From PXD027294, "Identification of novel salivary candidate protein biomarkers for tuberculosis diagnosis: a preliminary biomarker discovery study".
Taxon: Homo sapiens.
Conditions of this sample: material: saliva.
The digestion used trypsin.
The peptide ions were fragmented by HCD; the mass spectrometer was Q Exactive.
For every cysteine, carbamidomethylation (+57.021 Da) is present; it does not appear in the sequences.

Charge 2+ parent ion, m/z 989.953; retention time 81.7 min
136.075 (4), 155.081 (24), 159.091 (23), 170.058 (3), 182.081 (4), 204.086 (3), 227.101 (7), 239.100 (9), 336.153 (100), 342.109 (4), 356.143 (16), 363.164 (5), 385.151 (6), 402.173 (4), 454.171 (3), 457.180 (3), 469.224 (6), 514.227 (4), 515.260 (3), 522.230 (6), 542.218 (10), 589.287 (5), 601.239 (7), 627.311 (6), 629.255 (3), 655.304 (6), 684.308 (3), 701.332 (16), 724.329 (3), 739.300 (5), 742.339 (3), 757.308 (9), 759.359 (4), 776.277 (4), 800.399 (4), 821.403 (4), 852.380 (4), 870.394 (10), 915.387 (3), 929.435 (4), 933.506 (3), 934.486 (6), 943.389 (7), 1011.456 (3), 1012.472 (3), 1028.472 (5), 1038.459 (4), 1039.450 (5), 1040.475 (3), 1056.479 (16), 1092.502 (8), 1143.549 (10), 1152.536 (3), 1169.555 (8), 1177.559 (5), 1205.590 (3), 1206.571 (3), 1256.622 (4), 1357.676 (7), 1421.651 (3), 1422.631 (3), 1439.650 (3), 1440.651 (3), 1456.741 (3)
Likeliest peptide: LPEEWSQWLGGSSWPGY, 99%
Mods: none; Formula: C94H123N21O27; Monoisotopic mass: 1977.8897 Da; Share of listed intensity explained: 65%; Cleavages seen: 10 of 16; Source protein: Heat shock protein beta-1 (HSPB1, P04792); Observed mass: 1977.891 Da; Termini: one end was not made by the enzyme
Ions assigned: y3 at 336.153 | int. PG at 155.081 | imm(W) at 159.091 | b8 at 1056.479 | int. PEE at 356.143 | b7 at 870.394 | int. PEEW at 542.218 | y2 at 239.100 | int. PEEWSQ at 757.308 | b9 at 1169.555 | int. PE at 227.101 | b4 at 469.224 | y4 at 522.230 | a5 at 627.311 | b5 at 655.304 | a8 at 1028.472 | b8-17 at 1039.450 | imm(Y) at 136.075 | y1 at 182.081 | int. WSQ at 402.173 | b7-18 at 852.380 | b8-18 at 1038.459 | b6 at 742.339 | b13-17 at 1440.651 | b6-18 at 724.329 | int. SQWL at 515.260 | int. PEEWS at 629.255 | b13-18 at 1439.650 | b9-17 at 1152.536